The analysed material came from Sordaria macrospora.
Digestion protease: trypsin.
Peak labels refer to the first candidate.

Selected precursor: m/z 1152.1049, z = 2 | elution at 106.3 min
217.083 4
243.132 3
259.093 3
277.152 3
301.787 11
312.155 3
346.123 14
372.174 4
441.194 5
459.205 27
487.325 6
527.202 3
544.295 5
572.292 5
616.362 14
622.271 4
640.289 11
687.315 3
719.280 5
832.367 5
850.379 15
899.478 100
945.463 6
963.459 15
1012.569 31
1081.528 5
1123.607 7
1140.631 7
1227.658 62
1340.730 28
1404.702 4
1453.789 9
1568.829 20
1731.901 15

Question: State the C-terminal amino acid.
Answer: K, that is, lysine.

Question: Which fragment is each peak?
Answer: 487.33 is y4 | 616.36 is y5 | 899.48 is y8 | 1012.57 is y9 | 1140.63 is y10 | 1227.66 is y11 | 1340.73 is y12 | 1453.79 is y13 | 1568.83 is y14 | 1731.90 is y15 | 459.21 is b4 | 572.29 is b5 | 850.38 is b7 | 963.46 is b8 | 1404.70 is b12 | 1123.61 is y10-17 | 312.16 is b3-18 | 441.19 is b4-18 | 832.37 is b7-18 | 945.46 is b8-18 | 544.30 is a5 | 217.08 is internal SE | 243.13 is internal EI | 277.15 is internal IY | 346.12 is internal SEE | 372.17 is internal EEI | 527.20 is internal PADEN | 640.29 is internal PADENI

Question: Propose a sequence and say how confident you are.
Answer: ISEEIYDLLSQLPADENILK (secure, 99%)

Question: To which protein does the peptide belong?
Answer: USP domain-containing protein (SMACR_06496, A0A8S8ZJD6), residues 1184 to 1203.

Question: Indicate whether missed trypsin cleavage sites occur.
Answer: No missed cleavages.

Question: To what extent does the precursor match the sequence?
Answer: The computed m/z is 1152.1045; the error is therefore +0.4 ppm.